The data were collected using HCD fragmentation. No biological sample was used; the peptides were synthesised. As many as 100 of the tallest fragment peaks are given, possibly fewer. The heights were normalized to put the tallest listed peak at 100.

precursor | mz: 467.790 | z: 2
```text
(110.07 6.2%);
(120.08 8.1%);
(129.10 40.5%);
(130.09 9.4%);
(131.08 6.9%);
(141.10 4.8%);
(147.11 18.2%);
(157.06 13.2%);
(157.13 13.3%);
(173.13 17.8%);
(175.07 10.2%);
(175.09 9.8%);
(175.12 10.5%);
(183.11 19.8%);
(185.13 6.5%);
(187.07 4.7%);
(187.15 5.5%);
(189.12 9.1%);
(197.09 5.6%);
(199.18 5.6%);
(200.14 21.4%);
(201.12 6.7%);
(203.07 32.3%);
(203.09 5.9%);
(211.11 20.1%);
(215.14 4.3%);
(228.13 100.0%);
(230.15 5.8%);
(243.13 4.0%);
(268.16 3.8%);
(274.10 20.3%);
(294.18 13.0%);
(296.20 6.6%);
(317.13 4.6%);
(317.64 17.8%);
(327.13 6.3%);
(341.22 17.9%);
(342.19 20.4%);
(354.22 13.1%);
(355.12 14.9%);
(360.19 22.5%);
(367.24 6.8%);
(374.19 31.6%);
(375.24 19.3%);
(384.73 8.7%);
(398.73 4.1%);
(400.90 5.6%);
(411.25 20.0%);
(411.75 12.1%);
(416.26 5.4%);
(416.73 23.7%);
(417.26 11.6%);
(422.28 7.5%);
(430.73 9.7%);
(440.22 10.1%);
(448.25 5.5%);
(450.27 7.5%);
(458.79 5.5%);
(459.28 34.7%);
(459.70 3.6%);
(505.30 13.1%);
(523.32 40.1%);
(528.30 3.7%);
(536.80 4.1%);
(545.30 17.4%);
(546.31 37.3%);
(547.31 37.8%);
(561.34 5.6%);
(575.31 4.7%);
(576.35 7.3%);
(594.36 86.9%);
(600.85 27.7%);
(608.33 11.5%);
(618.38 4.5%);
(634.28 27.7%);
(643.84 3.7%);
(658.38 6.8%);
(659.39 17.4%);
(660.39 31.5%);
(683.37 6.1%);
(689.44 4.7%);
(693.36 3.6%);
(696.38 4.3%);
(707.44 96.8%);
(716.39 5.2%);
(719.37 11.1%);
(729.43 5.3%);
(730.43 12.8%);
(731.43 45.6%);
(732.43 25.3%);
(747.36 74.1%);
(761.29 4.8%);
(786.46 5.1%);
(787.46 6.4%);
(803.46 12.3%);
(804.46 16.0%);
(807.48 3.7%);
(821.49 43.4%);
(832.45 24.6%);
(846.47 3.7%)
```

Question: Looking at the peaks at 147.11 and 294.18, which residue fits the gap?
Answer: For a gap of 147.07, the match is phenylalanine (F), with residue mass 147.07.

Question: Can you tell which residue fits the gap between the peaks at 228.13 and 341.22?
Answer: Peak-to-peak difference 113.09; matches leucine or isoleucine (L/I), residue mass 113.08.

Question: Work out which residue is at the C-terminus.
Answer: Lysine, i.e. K.

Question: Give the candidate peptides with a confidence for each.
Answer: LNLATKFK
Match confidence: 99%

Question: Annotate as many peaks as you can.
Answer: 120.08 = immonium F | 129.10 = y1-H2O | 130.09 = y1-NH3 | 147.11 = y1 | 200.14 = a2 | 211.11 = b2-NH3 | 228.13 = b2 | 294.18 = y2 | 341.22 = b3 | 354.22 = y6++ | 411.25 = y7++ | 422.28 = y3 | 448.25 = int ATKF | 458.79 = precursor-H2O++ | 459.28 = precursor-NH3++ | 523.32 = y4 | 576.35 = y5-H2O | 594.36 = y5 | 689.44 = y6-H2O | 707.44 = y6 | 804.46 = y7-NH3 | 821.49 = y7

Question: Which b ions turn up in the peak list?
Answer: b2 and b3.

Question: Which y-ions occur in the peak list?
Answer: y1, y2, y3, y4, y5, y6 and y7.